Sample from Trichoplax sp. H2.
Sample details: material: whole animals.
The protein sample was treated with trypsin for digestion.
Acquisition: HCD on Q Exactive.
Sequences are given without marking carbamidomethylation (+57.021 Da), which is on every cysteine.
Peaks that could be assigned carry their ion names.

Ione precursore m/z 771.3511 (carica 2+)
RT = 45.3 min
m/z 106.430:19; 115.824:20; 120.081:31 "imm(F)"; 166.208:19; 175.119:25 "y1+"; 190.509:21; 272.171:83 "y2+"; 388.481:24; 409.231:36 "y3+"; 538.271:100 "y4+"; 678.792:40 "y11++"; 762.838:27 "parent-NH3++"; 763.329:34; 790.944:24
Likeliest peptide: KGPENFDTDEHPR - 0.90
Molecular formula: C65H96N20O24
Theoretical neutral mass: 1540.6906 Da
Precursor mass error: -1.9 ppm
Bonds covered: 5 of 12
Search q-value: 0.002
Source protein: 3-ketoacyl-CoA thiolase, mitochondrial (TRIADDRAFT_19473, B3RLS6)
Order taken from the database: K1-G2, P3-D9